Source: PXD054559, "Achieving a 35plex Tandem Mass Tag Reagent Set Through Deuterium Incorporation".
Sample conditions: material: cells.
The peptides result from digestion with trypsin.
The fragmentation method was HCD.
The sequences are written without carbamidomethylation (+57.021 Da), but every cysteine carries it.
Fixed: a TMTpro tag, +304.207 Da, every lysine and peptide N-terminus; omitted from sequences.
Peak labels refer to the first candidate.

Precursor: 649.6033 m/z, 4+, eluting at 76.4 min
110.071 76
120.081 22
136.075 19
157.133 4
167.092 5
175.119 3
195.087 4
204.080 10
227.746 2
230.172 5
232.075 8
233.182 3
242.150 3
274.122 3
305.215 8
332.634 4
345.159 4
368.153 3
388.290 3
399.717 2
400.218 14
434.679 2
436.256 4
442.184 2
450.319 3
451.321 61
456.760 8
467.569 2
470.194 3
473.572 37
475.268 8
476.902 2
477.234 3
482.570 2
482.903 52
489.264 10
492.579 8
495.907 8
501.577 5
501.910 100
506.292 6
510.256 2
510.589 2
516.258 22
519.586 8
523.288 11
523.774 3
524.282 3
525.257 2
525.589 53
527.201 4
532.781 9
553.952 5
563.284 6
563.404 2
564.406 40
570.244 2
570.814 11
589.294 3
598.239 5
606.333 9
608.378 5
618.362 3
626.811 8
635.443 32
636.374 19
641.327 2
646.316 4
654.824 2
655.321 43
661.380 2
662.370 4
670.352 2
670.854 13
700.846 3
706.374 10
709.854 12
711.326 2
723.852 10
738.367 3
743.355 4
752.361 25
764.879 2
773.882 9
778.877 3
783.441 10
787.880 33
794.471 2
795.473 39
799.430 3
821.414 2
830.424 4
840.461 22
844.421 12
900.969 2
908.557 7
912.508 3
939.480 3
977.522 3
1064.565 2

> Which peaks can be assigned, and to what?
  110.071 H immonium
  120.081 F immonium
  167.092 int GH-CO
  195.087 int GH
  204.080 int CA-CO
  232.075 int CA
  242.150 int GAL
  274.122 int IC
  305.215 tag ion
  345.159 int ICA
  436.256 b1
  451.321 y1
  482.903 b11³⁺
  489.264 b6²⁺
  501.910 b12³⁺
  523.288 b2
  523.774 b7-H2O²⁺
  525.589 b13³⁺
  532.781 b7²⁺
  563.284 b14³⁺
  564.406 y2
  589.294 b8-H2O²⁺
  608.378 a3
  618.362 b3-H2O
  626.811 b9²⁺
  635.443 y3
  636.374 b3
  646.316 b10-H2O²⁺
  655.321 b10²⁺
  723.852 b11²⁺
  743.355 b12-H2O²⁺
  752.361 b12²⁺
  778.877 b13-H2O²⁺
  783.441 b4
  787.880 b13²⁺
  795.473 y4
  840.461 b5
  844.421 b14²⁺
  900.969 b15²⁺
  908.557 y5
  977.522 b6

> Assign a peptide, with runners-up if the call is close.
1. MSIFGHSMGGHGALICALK	0.99

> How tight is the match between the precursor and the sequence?
From the calculated m/z, 649.6018, an error of +2.3 ppm follows.

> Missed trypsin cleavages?
Zero missed sites.

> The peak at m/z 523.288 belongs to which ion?
Ion: b2. m/z: 523.288. Corresponds to the first 2 residues (MS), charge 1+.